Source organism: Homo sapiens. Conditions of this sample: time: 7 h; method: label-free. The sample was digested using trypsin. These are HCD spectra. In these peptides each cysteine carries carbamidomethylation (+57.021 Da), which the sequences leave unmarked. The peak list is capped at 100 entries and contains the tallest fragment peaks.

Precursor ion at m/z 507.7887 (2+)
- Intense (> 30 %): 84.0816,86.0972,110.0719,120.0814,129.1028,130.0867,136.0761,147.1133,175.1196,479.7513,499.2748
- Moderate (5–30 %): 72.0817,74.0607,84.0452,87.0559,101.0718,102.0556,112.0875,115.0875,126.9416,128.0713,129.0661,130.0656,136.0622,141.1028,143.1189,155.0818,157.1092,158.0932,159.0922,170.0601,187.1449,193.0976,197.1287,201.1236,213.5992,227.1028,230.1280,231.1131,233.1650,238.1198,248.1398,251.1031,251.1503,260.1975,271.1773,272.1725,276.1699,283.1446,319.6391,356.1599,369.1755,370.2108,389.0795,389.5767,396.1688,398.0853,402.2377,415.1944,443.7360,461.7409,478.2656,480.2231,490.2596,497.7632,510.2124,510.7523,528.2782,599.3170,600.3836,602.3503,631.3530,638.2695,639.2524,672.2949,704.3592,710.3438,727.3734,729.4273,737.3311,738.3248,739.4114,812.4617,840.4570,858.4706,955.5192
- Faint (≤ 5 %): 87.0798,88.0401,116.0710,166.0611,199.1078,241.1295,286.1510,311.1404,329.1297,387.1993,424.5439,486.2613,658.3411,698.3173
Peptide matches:
1) REELAQIR (prob. 0.99)
Modifications: none | Chemical formula: C42H75N15O14 | Mass error: +1.0 ppm | Intensity explained: 34% | Backbone bonds with an ion: 7 of 7 | Source protein: NEDD8 ultimate buster 1 (NUB1, Q9Y5A7) | Residues: 415-422 | Measured neutral mass: 1013.563 Da | Residues the ladder does not order: none
Annotated peaks: 499.2748: p-NH3 2+, 86.0972: L/I immonium, 175.1196: y1, 727.3734: b6, 112.0875: R-NH3 immonium, 84.0452: E-H2O immonium, 101.0718: Q immonium, 102.0556: E immonium, 158.0932: y1-NH3, 858.4706: y7, 599.3170: b5, 729.4273: y6, 812.4617: a7, 157.1092: y1-H2O, 271.1773: y2-NH3, 840.4570: b7, 600.3836: y5, 710.3438: b6-NH3, 415.1944: b3, 528.2782: b4, 286.1510: b2, 387.1993: a3